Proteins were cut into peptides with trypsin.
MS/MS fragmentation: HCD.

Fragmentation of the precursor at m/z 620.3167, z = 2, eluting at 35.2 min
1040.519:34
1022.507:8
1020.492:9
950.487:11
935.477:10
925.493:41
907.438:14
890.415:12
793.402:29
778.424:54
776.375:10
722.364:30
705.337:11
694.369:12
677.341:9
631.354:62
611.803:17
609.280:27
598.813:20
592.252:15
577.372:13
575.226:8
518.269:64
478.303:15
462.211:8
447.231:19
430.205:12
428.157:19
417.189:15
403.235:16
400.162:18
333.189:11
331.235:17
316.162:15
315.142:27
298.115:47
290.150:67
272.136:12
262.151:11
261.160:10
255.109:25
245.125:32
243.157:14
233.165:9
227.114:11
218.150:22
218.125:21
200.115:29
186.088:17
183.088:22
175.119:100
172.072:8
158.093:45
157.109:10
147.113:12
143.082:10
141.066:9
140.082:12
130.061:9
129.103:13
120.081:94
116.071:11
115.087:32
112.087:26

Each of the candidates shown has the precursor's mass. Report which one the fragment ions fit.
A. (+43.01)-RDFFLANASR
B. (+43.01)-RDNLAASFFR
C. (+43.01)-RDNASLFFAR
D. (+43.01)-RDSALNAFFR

A
Ion types: b and y; matched: 16 for A, 5 for B, 5 for C and 5 for D.

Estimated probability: 99%
Matched peaks:
112.087	imm R-NH3
120.081	imm F
157.109	y1-H2O
158.093	y1-NH3
175.119	y1
186.088	int. AN
200.115	b1
233.165	int. FL-CO
245.125	y2-NH3
261.160	int. FL
262.151	y2
298.115	b2-NH3
315.142	b2
316.162	y3-NH3
333.189	y3
430.205	y4-NH3
447.231	y4
462.211	b3
518.269	y5
592.252	b4-NH3
609.280	b4
611.803	precursor-NH3(2+)
631.354	y6
694.369	a5
705.337	b5-NH3
722.364	b5
776.375	b6-NH3
778.424	y7
793.402	b6
890.415	b7-NH3
907.438	b7
925.493	y8
1022.507	y9-H2O
1040.519	y9